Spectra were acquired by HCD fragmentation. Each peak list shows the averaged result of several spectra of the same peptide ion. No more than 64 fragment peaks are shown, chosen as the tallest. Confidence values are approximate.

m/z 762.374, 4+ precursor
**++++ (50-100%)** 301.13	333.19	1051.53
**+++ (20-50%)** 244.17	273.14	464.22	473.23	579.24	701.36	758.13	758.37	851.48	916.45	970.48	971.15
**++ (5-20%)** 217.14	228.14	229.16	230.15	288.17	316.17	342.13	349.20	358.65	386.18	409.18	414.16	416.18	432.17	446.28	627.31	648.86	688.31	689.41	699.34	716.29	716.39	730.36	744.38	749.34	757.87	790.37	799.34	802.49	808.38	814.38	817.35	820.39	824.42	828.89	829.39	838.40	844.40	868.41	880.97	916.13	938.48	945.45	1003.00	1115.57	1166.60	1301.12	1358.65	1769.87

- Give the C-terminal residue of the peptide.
  K, lysine.

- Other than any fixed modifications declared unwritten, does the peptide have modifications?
  No, there is none to report.

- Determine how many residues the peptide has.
  Length: 25 residues.

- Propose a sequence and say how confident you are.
  HYMFHTKPEDLTDSERQEITAALWK, 99%

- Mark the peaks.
  int(TK)	230.15
a2	273.14
b2	301.13
y2-NH3	316.17
y2	333.19
int(PED)	342.13
b5²⁺	358.65
b6²⁺	409.18
b3-H2O	414.16
int(MFH)	416.18
b3	432.17
y3	446.28
b7-H2O²⁺	464.22
b7²⁺	473.23
b4	579.24
y6	689.41
y18³⁺	701.36
y12²⁺	716.39
parent-H2O⁴⁺	757.87
parent-NH3⁴⁺	758.13
parent-NH3⁴⁺+i	758.37
b6-H2O	799.34
y7	802.49
b13²⁺	808.38
b6	817.35
b20³⁺	820.39
y14²⁺	824.42
y15²⁺	880.97
y23³⁺	916.13
y23³⁺+i	916.45
y16²⁺	938.48
b7	945.45
y24³⁺	970.48
y17²⁺	1003.00
y18²⁺	1051.53
y19²⁺	1115.57
b22²⁺	1301.12

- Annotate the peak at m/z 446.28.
  The peak at m/z 446.28 is the ion y3, which here means the last 3 residues (LWK), charge 1+.